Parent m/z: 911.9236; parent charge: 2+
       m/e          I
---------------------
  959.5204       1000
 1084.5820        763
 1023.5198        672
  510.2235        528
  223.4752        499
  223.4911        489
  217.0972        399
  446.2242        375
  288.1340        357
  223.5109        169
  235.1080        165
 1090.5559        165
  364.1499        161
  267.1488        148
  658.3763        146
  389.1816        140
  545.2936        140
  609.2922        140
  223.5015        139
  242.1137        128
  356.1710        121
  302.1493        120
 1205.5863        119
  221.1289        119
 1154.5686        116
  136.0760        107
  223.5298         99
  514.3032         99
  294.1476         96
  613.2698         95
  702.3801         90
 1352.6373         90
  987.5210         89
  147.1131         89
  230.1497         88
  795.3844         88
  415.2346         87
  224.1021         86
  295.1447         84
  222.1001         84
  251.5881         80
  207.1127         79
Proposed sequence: FSATFDMPGFLVSEM[Oxidation]K, 0.90
Modified residues: oxidation on M15 | Molecular formula: C83H123N17O25S2 | Matched intensity: 60% | Backbone bonds with an ion: 7 of 15 | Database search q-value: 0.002 | Order taken from the database: F1-S2, A3-D6, P8-L11, S13-E14
Interpreted peaks: 147.1131 -> y1, 207.1127 -> a2, 217.0972 -> b2-H2O, 230.1497 -> y2-CH4SO, 235.1080 -> b2, 288.1340 -> b3-H2O, 294.1476 -> y2, 302.1493 -> PGF internal, 364.1499 -> TFD internal, 389.1816 -> b4-H2O, 415.2346 -> PGFL internal, 446.2242 -> y4-CH4SO, 510.2235 -> y4, 514.3032 -> PGFLV internal, 545.2936 -> y5-CH4SO, 609.2922 -> y5, 658.3763 -> y6-CH4SO, 959.5204 -> y9-CH4SO, 1023.5198 -> y9, 1090.5559 -> y10-CH4SO, 1154.5686 -> y10, 1205.5863 -> y11-CH4SO

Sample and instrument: Biological source: Cajanus cajan. The sample: material: leaf. Digestion was done with trypsin. These spectra were measured on Q Exactive HF.